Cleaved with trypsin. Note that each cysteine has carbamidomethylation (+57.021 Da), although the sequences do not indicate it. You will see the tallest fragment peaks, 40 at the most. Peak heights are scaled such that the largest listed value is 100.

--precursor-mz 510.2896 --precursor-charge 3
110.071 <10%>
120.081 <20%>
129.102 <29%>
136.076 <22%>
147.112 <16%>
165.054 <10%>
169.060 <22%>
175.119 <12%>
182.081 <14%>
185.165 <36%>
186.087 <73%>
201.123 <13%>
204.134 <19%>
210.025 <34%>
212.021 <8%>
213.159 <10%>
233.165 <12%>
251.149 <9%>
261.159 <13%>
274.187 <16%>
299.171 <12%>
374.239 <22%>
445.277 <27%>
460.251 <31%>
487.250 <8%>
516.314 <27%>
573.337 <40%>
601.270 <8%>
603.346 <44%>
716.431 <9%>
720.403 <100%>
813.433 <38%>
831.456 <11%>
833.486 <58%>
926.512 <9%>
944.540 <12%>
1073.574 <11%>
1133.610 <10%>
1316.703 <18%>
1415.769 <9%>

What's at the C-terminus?
K, lysine.

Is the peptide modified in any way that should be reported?
No.

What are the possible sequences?
LVDKELDLSAAGLGK
Assignment confidence: confident, 99%
Runners-up: n/a

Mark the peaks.
y(1)	147.112
y(2)	204.134
y(4)	374.239
y(5)	445.277
y(6)	516.314
y(7)	603.346
y(8)	716.431
y(9)	831.456
y(10)	944.540
y(11)	1073.574
y(13)	1316.703
y(14)	1415.769
b(2)	213.159
b(7)	813.433
b(8)	926.512
y(1)-H2O	129.102
a(2)	185.165
internal-AGLG	299.171

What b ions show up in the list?
b2, b7 and b8.